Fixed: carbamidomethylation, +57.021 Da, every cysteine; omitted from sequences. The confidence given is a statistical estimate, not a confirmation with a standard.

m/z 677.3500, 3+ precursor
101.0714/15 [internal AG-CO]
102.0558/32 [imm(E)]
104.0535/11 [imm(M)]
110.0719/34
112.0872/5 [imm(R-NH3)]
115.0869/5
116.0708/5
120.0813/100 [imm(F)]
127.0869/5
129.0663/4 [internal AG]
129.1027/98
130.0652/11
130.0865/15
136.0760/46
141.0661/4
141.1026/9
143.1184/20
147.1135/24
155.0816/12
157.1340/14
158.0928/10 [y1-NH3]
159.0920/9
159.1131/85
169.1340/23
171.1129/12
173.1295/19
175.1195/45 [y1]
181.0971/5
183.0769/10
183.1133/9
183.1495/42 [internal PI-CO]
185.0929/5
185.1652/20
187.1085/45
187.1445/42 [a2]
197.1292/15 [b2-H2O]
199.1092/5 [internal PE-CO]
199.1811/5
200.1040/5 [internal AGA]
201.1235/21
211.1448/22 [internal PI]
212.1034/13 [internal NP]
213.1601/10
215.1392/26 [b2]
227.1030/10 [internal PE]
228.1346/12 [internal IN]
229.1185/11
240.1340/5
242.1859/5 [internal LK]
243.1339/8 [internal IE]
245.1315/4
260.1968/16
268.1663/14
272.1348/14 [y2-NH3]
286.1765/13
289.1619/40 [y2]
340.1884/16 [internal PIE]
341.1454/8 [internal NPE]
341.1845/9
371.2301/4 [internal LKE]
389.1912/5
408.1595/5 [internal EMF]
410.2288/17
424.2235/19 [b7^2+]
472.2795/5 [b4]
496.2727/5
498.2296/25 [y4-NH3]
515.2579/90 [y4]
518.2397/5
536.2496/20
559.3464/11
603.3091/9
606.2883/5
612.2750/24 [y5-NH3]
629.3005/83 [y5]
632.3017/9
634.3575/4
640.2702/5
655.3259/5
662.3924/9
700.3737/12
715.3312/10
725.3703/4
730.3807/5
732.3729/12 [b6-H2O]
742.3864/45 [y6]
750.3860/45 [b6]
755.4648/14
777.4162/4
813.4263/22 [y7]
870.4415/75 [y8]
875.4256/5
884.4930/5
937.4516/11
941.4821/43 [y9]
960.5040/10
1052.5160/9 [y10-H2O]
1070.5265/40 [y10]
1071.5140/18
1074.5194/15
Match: TLKEMFPIEAGAINPENR
Estimated confidence: confident
PTMs: none
Theoretical neutral mass: 2029.0303 Da
Error: -1.0 ppm
Backbone bonds with an ion: 13 of 17
Observed mass: 2029.028 Da
Order not shown by the fragments: T1-L2, K3-E4, M5-F6, P15-E16

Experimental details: This sample is of Homo sapiens origin. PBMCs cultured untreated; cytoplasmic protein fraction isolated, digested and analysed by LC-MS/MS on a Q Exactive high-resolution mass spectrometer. Recorded for this sample: material: peripheral blood mononuclear cells; treatment: untreated control; extract: cytoplasmic proteins; method: LC-MS/MS, Q Exactive. Digestion enzyme: trypsin. Fragmented by HCD.